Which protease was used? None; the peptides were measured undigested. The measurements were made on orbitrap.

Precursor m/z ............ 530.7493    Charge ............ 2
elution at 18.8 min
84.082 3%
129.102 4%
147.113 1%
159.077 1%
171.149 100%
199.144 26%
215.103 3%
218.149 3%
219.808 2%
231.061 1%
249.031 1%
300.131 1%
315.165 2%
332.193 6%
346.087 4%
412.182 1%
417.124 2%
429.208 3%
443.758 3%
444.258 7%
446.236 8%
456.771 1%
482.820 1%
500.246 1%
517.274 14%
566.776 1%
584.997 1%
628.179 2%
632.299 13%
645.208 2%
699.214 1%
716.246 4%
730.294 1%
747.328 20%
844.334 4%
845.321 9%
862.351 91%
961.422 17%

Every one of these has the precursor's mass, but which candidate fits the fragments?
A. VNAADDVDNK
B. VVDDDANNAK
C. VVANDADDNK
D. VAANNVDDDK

B - VVDDDANNAK. The number of matched b and y ions is 2 for A, 10 for B, 4 for C and 2 for D.

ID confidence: firm, 99%
What each peak is:
mz,ion
84.082,immonium K-NH3
129.102,y1-H2O
147.113,y1
171.149,a2
199.144,b2
215.103,int(VD)
218.149,y2
231.061,int(DD)
300.131,int(ANN)
315.165,y3-NH3
332.193,y3
346.087,int(DDD)
417.124,int(DDDA)
429.208,y4-NH3
446.236,y4
500.246,y5-NH3
517.274,y5
632.299,y6
730.294,y7-NH3
747.328,y7
845.321,y8-NH3
862.351,y8
961.422,y9